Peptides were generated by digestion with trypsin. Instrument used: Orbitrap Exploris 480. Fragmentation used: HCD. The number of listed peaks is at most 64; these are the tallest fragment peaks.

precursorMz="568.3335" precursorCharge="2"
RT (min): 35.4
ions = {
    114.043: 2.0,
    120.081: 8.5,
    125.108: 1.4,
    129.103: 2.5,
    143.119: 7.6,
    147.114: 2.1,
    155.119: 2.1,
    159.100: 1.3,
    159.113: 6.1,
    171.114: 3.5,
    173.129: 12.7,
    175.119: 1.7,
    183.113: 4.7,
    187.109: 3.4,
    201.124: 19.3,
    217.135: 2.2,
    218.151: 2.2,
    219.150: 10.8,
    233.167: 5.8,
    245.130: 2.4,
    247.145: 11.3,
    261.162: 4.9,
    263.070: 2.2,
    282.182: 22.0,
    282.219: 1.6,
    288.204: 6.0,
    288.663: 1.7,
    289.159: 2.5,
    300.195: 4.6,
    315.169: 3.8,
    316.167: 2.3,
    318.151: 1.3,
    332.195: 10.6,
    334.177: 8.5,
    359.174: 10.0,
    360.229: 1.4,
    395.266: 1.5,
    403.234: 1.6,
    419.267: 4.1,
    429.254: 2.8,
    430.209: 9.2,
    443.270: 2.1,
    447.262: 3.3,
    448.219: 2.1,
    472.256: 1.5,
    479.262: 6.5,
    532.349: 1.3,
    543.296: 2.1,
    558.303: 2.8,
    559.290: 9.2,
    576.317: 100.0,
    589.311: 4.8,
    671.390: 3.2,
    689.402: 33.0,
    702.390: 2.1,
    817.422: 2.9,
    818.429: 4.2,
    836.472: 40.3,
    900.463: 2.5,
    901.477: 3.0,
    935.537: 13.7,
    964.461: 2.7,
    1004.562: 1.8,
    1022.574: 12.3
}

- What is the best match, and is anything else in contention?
  LSVFLPFNAK
Probability: 0.99

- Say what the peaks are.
  y5 at 576.317, y7 at 836.472, y6 at 689.402, b3-H2O at 282.182, b2 at 201.124, y8 at 935.537, a2 at 173.129, y9 at 1022.574, internal-VF at 247.145, internal-VF-CO at 219.150, y3 at 332.195, internal-PFN at 359.174, internal-PFNA at 430.209, y5-NH3 at 559.290, Imm-F at 120.081, internal-SVF at 334.177, y4 at 479.262, internal-SV-CO at 159.113, internal-FL-CO at 233.167, internal-FL at 261.162, b2-H2O at 183.113, b3 at 300.195, a4 at 419.267, y3-NH3 at 315.169, internal-SV at 187.109, b4 at 447.262, b8-NH3 at 901.477, b4-H2O at 429.254, y1-H2O at 129.103, internal-PF at 245.130, internal-SVF-H2O at 316.167, internal-PF-CO at 217.135, y2 at 218.151, y1 at 147.114, y9-H2O at 1004.562, y5²⁺ at 288.663, internal-LPFN at 472.256, internal-VFL at 360.229
Probable second peptide in the scan: GIM(+15.99)DIWDLR/2 at m/z 567.79, with b2 at 171.114, y1 at 175.119, y2 at 288.204, b3 at 318.151, y3 at 403.234, y4 at 589.311, y6 at 817.422, y7 at 964.461